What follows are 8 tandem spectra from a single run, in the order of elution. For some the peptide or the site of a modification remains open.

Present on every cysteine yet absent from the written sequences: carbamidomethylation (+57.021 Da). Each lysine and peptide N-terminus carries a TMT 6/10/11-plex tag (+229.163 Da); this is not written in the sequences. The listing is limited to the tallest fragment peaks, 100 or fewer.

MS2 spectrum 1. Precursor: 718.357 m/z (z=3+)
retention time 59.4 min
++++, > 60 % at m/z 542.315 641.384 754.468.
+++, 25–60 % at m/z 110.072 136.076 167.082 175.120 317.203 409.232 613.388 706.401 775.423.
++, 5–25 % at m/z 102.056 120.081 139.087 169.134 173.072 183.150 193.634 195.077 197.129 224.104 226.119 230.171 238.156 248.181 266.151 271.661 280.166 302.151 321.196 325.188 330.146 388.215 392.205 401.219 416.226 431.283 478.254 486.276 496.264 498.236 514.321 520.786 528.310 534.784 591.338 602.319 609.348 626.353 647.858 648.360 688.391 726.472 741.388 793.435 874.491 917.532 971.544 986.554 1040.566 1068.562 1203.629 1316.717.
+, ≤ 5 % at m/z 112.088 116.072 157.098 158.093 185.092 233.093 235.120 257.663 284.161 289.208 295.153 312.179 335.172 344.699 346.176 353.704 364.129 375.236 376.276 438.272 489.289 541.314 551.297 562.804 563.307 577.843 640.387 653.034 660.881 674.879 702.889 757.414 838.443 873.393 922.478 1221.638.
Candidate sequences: {"SPQVLYS(ph)PVS(ph)PLSPHR": "99%"}
Calculated monoisotopic mass: 2152.0322 Da
Interpreted peaks: 175.120 -> y1 +R | 312.179 -> y2 +H | 409.232 -> y3 +P | 496.264 -> y4 +S | 609.348 -> y5 +L | 706.401 -> y6 +P | 353.704 -> y6^2+ | 873.393 -> y7 +S(ph) | 317.203 -> b1 +S | 542.315 -> b3 +PQ | 641.384 -> b4 +V | 754.468 -> b5 +L | 917.532 -> b6 +Y | 158.093 -> y1-17 | 295.153 -> y2-17 | 392.205 -> y3-17 | 478.254 -> y4-18 | 591.338 -> y5-18 | 688.391 -> y6-18 | 344.699 -> y6-18^2+ | 775.423 -> y7-98 | 388.215 -> y7-98^2+ | 874.491 -> y8-98 | 971.544 -> y9-98 | 486.276 -> y9-98^2+ | 986.554 -> b7-98 | 289.208 -> a1 | 514.321 -> a3 | 613.388 -> a4 | 726.472 -> a5 | 157.098 -> int(SP-28) | 167.082 -> int(SP-18) | 169.134 -> int(PV-28) | 185.092 -> int(SP) | 197.129 -> int(PV) | 226.119 -> int(PQ) | 235.120 -> int(PH) | 325.188 -> int(PQV) | 364.129 -> int(S(ph)PV) | 438.272 -> int(PQVL) | 110.072 -> imm. H | 112.088 -> imm. R-17 | 136.076 -> imm. Y | 230.171 -> tag ion

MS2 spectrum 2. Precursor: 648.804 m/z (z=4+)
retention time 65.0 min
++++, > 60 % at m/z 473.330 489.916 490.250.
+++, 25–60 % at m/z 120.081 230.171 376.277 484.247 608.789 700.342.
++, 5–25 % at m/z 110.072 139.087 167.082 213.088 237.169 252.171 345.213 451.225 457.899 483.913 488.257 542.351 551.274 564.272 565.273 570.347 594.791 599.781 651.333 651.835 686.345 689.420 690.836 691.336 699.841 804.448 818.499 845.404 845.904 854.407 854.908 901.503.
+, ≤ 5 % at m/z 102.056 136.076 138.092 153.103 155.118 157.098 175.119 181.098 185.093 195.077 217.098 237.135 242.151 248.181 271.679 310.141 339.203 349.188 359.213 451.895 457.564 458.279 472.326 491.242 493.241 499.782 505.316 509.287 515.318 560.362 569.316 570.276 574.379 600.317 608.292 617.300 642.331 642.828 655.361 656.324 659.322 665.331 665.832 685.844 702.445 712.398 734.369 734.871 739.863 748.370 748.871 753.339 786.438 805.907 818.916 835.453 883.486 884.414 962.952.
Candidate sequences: {"EECPRPMSIS(ph)PPDFS(ph)PK": "90%", "EECPRPMS(ph)ISPPDFS(ph)PK": "10%"}
The doubt is over which residue is modified.
Calculated monoisotopic mass: 2591.1608 Da
Interpreted peaks for the leading candidate: 376.277 -> y1 +K | 473.330 -> y2 +P | 237.169 -> y2^2+ | 359.213 -> b1 +E | 488.257 -> b2 +E | 451.225 -> b5^2+ +CPR | 565.273 -> b7^2+ +PM | 608.789 -> b8^2+ +S | 665.331 -> b9^2+ +I | 542.351 -> y3-98 | 271.679 -> y3-98^2+ | 689.420 -> y4-98 | 345.213 -> y4-98^2+ | 804.448 -> y5-98 | 901.503 -> y6-98 | 499.782 -> y7-98^2+ | 884.414 -> b5-17 | 491.242 -> b6-17^2+ | 599.781 -> b8-18^2+ | 656.324 -> b9-18^2+ | 699.841 -> b10-98^2+ | 748.370 -> b11-98^2+ | 854.407 -> b13-98^2+ | 310.141 -> int(PPD) | 102.056 -> imm. E | 120.081 -> imm. F | 230.171 -> tag ion | 665.832 -> b9^2+ isotope | 700.342 -> b10-98^2+ isotope | 854.908 -> b13-98^2+ isotope

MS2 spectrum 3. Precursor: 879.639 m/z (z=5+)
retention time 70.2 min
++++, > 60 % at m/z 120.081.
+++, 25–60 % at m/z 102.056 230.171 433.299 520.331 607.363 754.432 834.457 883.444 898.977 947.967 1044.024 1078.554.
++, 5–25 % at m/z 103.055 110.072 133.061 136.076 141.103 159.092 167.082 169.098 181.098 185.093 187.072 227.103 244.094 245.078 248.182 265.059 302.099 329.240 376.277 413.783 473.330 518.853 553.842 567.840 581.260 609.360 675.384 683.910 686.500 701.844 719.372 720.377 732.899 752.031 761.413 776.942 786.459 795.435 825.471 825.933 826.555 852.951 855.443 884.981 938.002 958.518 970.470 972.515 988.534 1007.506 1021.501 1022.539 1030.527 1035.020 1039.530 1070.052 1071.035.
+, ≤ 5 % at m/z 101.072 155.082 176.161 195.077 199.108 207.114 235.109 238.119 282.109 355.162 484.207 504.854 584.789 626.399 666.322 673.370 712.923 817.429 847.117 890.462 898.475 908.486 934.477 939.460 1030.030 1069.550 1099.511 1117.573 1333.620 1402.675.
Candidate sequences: {"VKAS(ph)PITNDGEDEFVPS(ph)DGLDKDEYAFSSGK": "99%"}
Calculated monoisotopic mass: 4393.1103 Da
Interpreted peaks: 376.277 -> y1 +K | 433.299 -> y2 +G | 520.331 -> y3 +S | 607.363 -> y4 +S | 754.432 -> y5 +F | 825.471 -> y6 +A | 988.534 -> y7 +Y | 1117.573 -> y8 +E | 795.435 -> y10^2+ +KD | 852.951 -> y11^2+ +D | 938.002 -> y13^2+ +GL | 752.031 -> y16^3+ +PS(ph)D | 329.240 -> b1 +V | 686.500 -> b2 +K | 567.840 -> b6^2+ | 675.384 -> b8^2+ +TN | 732.899 -> b9^2+ +D | 761.413 -> b10^2+ +G | 825.933 -> b11^2+ +E | 883.444 -> b12^2+ +D | 947.967 -> b13^2+ +E | 1021.501 -> b14^2+ +F | 1071.035 -> b15^2+ +V | 1030.030 -> y15-98^2+ | 1078.554 -> y16-98^2+ | 826.555 -> b4-98 | 413.783 -> b4-98^2+ | 518.853 -> b6-98^2+ | 609.360 -> b7-18^2+ | 626.399 -> b8-98^2+ | 683.910 -> b9-98^2+ | 776.942 -> b11-98^2+ | 834.457 -> b12-98^2+ | 898.977 -> b13-98^2+ | 939.460 -> b13-17^2+ | 972.515 -> b14-98^2+ | 187.072 -> int(GE) | 207.114 -> int(YA-28) | 235.109 -> int(YA) | 245.078 -> int(ED) | 265.059 -> int(S(ph)P) | 302.099 -> int(DGE) | 102.056 -> imm. E | 120.081 -> imm. F | 136.076 -> imm. Y | 230.171 -> tag ion | 1030.527 -> y15-98^2+ isotope

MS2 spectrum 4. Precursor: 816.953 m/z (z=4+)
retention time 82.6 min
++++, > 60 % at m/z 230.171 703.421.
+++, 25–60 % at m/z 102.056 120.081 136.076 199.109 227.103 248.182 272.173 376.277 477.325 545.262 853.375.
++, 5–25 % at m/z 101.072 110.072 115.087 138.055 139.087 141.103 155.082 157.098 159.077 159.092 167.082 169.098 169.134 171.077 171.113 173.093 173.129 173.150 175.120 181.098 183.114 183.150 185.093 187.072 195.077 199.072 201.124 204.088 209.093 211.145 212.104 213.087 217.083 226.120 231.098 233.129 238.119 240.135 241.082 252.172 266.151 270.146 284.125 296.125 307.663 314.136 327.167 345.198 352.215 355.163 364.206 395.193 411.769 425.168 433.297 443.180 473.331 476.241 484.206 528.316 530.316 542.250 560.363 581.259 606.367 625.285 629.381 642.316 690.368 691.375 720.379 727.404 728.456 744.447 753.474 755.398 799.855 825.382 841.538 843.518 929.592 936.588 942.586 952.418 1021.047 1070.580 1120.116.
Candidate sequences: {"DMS(ph)PLPESEVTLGKDVVILPETK": "90%"}
Calculated monoisotopic mass: 3263.7584 Da
Interpreted peaks: 376.277 -> y1 +K | 477.325 -> y2 +T | 606.367 -> y3 +E | 703.421 -> y4 +P | 352.215 -> y4^2+ | 929.592 -> y6 +IL | 345.198 -> b1 +D | 476.241 -> b2 +M | 853.375 -> b5 +S(ph)PL | 545.262 -> b3-98 | 642.316 -> b4-98 | 755.398 -> b5-98 | 825.382 -> a5 | 296.125 -> int(PES-18) | 314.136 -> int(PES) | 443.180 -> int(PESE) | 530.316 -> int(GKD) | 542.250 -> int(PESEV) | 629.381 -> int(GKDV) | 102.056 -> imm. E | 230.171 -> tag ion

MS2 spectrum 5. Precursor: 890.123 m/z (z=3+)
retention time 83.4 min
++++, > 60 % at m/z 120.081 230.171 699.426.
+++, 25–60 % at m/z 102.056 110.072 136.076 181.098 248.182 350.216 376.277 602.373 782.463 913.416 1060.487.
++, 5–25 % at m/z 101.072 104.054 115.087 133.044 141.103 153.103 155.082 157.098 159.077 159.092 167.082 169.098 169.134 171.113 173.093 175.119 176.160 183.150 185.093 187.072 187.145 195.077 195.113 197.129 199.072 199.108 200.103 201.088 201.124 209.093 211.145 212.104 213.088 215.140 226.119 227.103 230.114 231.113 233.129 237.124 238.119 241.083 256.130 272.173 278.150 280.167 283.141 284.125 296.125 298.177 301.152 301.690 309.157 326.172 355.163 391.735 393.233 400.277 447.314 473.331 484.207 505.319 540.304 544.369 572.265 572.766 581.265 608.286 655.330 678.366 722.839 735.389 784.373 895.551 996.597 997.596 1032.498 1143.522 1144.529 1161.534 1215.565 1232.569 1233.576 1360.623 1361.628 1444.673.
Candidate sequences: {"YFDEEFTAQTITIT(ph)PPEK": "99%"}
Calculated monoisotopic mass: 2667.3127 Da
Interpreted peaks: 376.277 -> y1 +K | 505.319 -> y2 +E | 602.373 -> y3 +P | 301.690 -> y3^2+ | 699.426 -> y4 +P | 350.216 -> y4^2+ | 393.233 -> b1 +Y | 540.304 -> b2 +F | 655.330 -> b3 +D | 784.373 -> b4 +E | 913.416 -> b5 +E | 1060.487 -> b6 +F | 1161.534 -> b7 +T | 1232.569 -> b8 +A | 1360.623 -> b9 +Q | 782.463 -> y5-98 | 391.735 -> y5-98^2+ | 895.551 -> y6-98 | 996.597 -> y7-98 | 1143.522 -> b7-18 | 283.141 -> int(TAQ-18) | 301.152 -> int(TAQ) | 101.072 -> imm. Q | 102.056 -> imm. E | 120.081 -> imm. F | 136.076 -> imm. Y | 230.171 -> tag ion | 997.596 -> y7-98 isotope | 1144.529 -> b7-18 isotope | 1233.576 -> b8 isotope | 1361.628 -> b9 isotope

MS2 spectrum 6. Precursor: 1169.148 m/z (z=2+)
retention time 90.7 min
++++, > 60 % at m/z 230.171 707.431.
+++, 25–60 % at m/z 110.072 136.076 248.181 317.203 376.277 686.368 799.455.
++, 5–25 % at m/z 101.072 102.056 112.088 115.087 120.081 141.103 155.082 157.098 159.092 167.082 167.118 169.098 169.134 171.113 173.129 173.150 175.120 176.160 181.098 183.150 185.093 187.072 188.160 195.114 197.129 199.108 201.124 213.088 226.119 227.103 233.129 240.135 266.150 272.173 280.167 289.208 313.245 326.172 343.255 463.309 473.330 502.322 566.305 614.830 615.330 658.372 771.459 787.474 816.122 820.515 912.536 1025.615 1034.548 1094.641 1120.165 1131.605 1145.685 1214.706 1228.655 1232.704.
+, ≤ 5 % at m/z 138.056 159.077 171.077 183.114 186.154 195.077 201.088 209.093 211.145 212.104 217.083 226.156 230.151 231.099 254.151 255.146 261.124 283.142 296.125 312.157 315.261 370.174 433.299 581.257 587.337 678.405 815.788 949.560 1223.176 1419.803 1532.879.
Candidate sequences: {"SPNSAILLS(ph)PVEIPFSK": "99%"}
Calculated monoisotopic mass: 2336.2798 Da
Interpreted peaks: 376.277 -> y1 +K | 463.309 -> y2 +S | 707.431 -> y4 +PF | 820.515 -> y5 +I | 949.560 -> y6 +E | 1145.685 -> y8 +PV | 317.203 -> b1 +S | 615.330 -> b4 +PNS | 686.368 -> b5 +A | 799.455 -> b6 +I | 912.536 -> b7 +L | 1025.615 -> b8 +L | 1214.706 -> y9-98 | 1094.641 -> b9-98 | 1419.803 -> b12-98 | 1532.879 -> b13-98 | 289.208 -> a1 | 587.337 -> a4 | 658.372 -> a5 | 771.459 -> a6 | 1120.165 -> parent-98^2+ | 326.172 -> int(PVE) | 370.174 -> int(PNSA) | 102.056 -> imm. E | 120.081 -> imm. F | 230.171 -> tag ion

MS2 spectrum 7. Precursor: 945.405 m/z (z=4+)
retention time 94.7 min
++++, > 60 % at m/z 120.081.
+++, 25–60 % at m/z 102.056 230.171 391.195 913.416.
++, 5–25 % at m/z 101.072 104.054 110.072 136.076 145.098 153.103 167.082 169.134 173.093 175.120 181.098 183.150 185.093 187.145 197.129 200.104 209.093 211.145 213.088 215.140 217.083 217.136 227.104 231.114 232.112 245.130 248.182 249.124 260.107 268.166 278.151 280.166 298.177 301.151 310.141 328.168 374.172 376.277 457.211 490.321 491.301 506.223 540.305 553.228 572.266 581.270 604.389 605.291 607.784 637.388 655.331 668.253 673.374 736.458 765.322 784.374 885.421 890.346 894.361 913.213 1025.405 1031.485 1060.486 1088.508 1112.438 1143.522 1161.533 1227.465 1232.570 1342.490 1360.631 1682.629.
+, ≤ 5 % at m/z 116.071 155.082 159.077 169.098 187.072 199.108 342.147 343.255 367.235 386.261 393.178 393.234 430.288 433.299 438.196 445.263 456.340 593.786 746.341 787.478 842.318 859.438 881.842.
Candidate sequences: {"YFDEEFTAQMITIT(ph)PPDQDDSMECVDSER": "75%", "YFDEEFTAQMIT(ph)ITPPDQDDSMECVDSER": "25%"}
The doubt is over which residue is modified.
Interpreted peaks for the leading candidate: 175.120 -> y1 +R | 391.195 -> y3 +SE | 506.223 -> y4 +D | 605.291 -> y5 +V | 765.322 -> y6 +C | 894.361 -> y7 +E | 1025.405 -> y8 +M | 1112.438 -> y9 +S | 1227.465 -> y10 +D | 1342.490 -> y11 +D | 1682.629 -> y14 +PDQ | 890.346 -> y15^2+ +P | 393.234 -> b1 +Y | 540.305 -> b2 +F | 655.331 -> b3 +D | 784.374 -> b4 +E | 913.416 -> b5 +E | 1060.486 -> b6 +F | 1161.533 -> b7 +T | 1232.570 -> b8 +A | 1360.631 -> b9 +Q | 374.172 -> y3-17 | 1143.522 -> b7-18 | 885.421 -> a5 | 145.098 -> int(TA-28) | 155.082 -> int(TA-18) | 173.093 -> int(TA) | 185.093 -> int(PD-28) | 187.145 -> int(IT-28) | 197.129 -> int(IT-18) | 200.104 -> int(AQ) | 213.088 -> int(PD) | 215.140 -> int(IT) | 217.083 -> int(SE) | 217.136 -> int(MI-28) | 231.114 -> int(FT-18) | 232.112 -> int(QM-28) | 245.130 -> int(MI) | 249.124 -> int(FT) | 260.107 -> int(QM) | 301.151 -> int(TAQ) | 310.141 -> int(PPD) | 553.228 -> int(PPDQD) | 668.253 -> int(PPDQDD) | 101.072 -> imm. Q | 102.056 -> imm. E | 104.054 -> imm. M | 120.081 -> imm. F | 136.076 -> imm. Y | 230.171 -> tag ion

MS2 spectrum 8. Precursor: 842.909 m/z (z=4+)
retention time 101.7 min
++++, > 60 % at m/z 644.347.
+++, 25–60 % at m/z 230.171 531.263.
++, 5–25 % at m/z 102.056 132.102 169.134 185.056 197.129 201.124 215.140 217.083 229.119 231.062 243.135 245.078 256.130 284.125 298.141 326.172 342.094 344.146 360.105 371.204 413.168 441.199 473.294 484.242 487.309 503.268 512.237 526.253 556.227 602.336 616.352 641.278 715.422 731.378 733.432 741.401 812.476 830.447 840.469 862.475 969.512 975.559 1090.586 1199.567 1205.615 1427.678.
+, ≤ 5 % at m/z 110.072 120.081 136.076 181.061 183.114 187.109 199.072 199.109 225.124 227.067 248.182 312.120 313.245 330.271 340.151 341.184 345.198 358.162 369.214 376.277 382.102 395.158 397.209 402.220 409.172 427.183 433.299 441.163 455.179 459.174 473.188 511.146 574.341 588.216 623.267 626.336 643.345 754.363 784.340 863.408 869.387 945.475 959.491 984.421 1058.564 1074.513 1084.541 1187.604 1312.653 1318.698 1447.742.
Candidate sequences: {"DGELPVEDDIDLS(ph)DVELDDLEKDEL": "99%"}
Calculated monoisotopic mass: 3367.5737 Da
Interpreted peaks: 132.102 -> y1 +L | 733.432 -> y4 +KDE | 862.475 -> y5 +E | 975.559 -> y6 +L | 1090.586 -> y7 +D | 1205.615 -> y8 +D | 1318.698 -> y9 +L | 1447.742 -> y10 +E | 345.198 -> b1 +D | 402.220 -> b2 +G | 531.263 -> b3 +E | 644.347 -> b4 +L | 741.401 -> b5 +P | 840.469 -> b6 +V | 969.512 -> b7 +E | 1084.541 -> b8 +D | 1199.567 -> b9 +D | 1312.653 -> b10 +I | 1427.678 -> b11 +D | 243.135 -> y2-18 | 358.162 -> y3-18 | 715.422 -> y4-18 | 1187.604 -> y8-18 | 626.336 -> b4-18 | 503.268 -> a3 | 616.352 -> a4 | 812.476 -> a6 | 169.134 -> int(PV-28) | 197.129 -> int(PV) | 201.124 -> int(VE-28) | 217.083 -> int(ED-28) | 227.067 -> int(ED-18) | 229.119 -> int(VE) | 231.062 -> int(DD) | 245.078 -> int(ED) | 326.172 -> int(PVE) | 342.094 -> int(EDD-18) | 344.146 -> int(VED) | 360.105 -> int(EDD) | 382.102 -> int(S(ph)DV) | 397.209 -> int(GELP) | 441.199 -> int(PVED) | 459.174 -> int(VEDD) | 473.188 -> int(EDDI) | 473.294 -> int(KD) | 487.309 -> int(EK) | 511.146 -> int(DLS(ph)D) | 556.227 -> int(PVEDD) | 602.336 -> int(EKD) | 731.378 -> int(EKDE) | 102.056 -> imm. E | 230.171 -> tag ion

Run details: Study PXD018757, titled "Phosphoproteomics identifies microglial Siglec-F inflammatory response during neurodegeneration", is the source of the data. The origin of the sample is Mus musculus. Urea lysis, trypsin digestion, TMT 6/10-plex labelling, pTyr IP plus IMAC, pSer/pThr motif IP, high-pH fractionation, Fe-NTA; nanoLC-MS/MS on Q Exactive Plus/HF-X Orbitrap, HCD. Recorded for this sample: method: TMT labelled, phosphopeptide enrichment, LC-MS/MS. The digesting enzyme was trypsin. Fragmentation used: HCD.